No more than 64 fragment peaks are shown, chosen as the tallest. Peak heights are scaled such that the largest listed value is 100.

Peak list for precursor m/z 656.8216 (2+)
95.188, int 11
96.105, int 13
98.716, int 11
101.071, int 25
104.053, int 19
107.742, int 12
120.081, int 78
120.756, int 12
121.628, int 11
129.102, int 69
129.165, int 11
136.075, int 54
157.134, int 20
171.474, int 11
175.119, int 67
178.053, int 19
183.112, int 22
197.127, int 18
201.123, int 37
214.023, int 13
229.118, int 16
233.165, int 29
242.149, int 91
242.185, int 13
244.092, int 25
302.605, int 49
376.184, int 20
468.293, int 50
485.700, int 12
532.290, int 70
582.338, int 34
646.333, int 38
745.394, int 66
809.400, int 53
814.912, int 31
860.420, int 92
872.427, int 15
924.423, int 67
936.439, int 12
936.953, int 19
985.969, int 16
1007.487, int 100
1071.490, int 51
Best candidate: GAIFDYNPLM[Oxidation]R (confidence 0.99)
Mods: oxidation on M10; Elemental formula: C59H89N15O17S; Calculated monoisotopic mass: 1311.6282 Da; Precursor error: +0.4 ppm; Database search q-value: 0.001; Observed mass: 1311.629 Da; Stretches of unproven order: G1-I3, P8-M10
What each peak is:
101.071  a2
104.053  Imm-M
120.081  Imm-F
136.075  Imm-Y
175.119  y1
242.149  b3
376.184  internal-IFD
468.293  y4-CH4SO
532.290  y4
582.338  y5-CH4SO
646.333  y5
745.394  y6-CH4SO
809.400  y6
860.420  y7-CH4SO
924.423  y7
1007.487  y8-CH4SO
1071.490  y8

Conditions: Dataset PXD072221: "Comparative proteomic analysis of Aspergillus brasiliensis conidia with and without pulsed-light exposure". The sample material stems from Aspergillus brasiliensis CBS 101740. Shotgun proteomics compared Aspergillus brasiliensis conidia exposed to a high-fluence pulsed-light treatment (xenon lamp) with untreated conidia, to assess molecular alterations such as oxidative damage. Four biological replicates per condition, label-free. Experimental condition: strain: CBS 101740; material: conidia; treatment: untreated control; dose: 0 J/cm2. Protein cleavage by trypsin. Run on Q Exactive HF.